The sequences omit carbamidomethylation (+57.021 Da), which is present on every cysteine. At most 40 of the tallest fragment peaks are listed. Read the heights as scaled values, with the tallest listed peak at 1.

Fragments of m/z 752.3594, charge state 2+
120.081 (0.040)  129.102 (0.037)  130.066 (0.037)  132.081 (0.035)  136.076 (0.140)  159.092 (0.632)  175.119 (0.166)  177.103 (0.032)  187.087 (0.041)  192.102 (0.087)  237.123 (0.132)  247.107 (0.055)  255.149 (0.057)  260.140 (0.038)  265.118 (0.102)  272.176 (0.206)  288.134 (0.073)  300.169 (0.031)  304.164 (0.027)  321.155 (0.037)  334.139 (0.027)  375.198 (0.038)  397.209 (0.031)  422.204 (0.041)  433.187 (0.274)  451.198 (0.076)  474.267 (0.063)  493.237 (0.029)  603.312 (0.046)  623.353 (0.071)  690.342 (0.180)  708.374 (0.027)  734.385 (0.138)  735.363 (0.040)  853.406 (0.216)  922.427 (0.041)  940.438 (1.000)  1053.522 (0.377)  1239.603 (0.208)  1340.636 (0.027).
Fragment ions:
- 136.076: imm Y
- 159.092: imm W
- 175.119: y1
- 237.123: a2
- 247.107: b2-H2O
- 260.140: internal TW-CO
- 265.118: b2
- 272.176: internal WI-CO
- 288.134: internal TW
- 300.169: internal WI
- 304.164: y2
- 375.198: y3
- 433.187: b3-H2O
- 451.198: b3
- 474.267: y4
- 603.312: y5
- 690.342: y6
- 853.406: y7
- 922.427: y8-H2O
- 940.438: y8
- 1053.522: y9
- 1239.603: y10
Call: YTWISYSEVAER - high, 99%
Modifications: none
Chemical formula: C69H98N16O22
Monoisotopic mass: 1502.7042 Da
Cleavages seen: 10 of 11
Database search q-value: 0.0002
Order not shown by the fragments: Y1-T2

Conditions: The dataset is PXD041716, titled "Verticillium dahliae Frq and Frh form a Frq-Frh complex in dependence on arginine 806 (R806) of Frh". Biological source: Verticillium dahliae JR2. Sample conditions: strain: JR2; material: mycelium; medium: simulated xylem medium; time: 2 days; extract: GFP pull-down eluate. The enzyme used for digestion was trypsin. Acquired on Q Exactive HF. Charge deconvolution was applied to those fragments whose charge was readable.